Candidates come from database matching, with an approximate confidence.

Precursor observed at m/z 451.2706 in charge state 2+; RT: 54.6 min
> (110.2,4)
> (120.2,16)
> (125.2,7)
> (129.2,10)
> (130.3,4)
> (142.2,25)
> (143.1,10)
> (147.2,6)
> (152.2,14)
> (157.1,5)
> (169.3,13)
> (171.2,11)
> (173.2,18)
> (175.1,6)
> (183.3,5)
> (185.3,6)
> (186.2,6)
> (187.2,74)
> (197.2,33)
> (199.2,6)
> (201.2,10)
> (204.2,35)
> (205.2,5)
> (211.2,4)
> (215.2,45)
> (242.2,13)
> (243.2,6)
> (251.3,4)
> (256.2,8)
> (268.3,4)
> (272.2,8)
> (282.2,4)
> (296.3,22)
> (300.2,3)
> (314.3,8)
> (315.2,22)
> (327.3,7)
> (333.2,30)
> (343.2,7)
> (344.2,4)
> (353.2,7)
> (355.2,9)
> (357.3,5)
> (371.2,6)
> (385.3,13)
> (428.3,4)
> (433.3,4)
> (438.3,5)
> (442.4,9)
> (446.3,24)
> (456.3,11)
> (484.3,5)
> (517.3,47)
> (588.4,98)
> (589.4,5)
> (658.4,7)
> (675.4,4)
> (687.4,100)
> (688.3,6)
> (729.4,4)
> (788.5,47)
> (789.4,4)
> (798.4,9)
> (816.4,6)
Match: LTVAALEGK
Chance of being right: 0.99
Next best: n/a
Elemental formula: C40H72N10O13 | Monoisotopic mass: 900.5280 Da | Precursor error: -1.5 ppm | Backbone bonds with an ion: 8 of 8 | Precursor neutral mass: 900.527 Da | Residues the ladder does not order: none
Ions assigned:
  129.2 y1-H2O
  147.2 y1
  187.2 a2
  197.2 b2-H2O
  204.2 y2
  215.2 b2
  296.3 b3-H2O
  314.3 b3
  315.2 y3-H2O
  333.2 y3
  385.3 b4
  438.3 b5-H2O
  442.4 prec-H2O++
  446.3 y4
  456.3 b5
  517.3 y5
  588.4 y6
  589.4 y6 13C
  687.4 y7
  688.3 y7 13C
  788.5 y8
  789.4 y8 13C

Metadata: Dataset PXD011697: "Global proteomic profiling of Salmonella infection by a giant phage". Cells pelleted, boiled in SDS buffer, separated on 12% SDS-PAGE, each lane cut into six slices, reduced (TCEP), alkylated (iodoacetamide), trypsin digested in gel; HPLC-ESI-MS/MS on Orbitrap Fusion Lumos. Sample details: organism: Salmonella enterica serovar Typhimurium; material: cells; medium: M9CA medium with glucose. The digestion used trypsin. Measurements were performed with Orbitrap Fusion Lumos as the instrument. Fragment masses are of low resolution, good to about 0.5 m/z.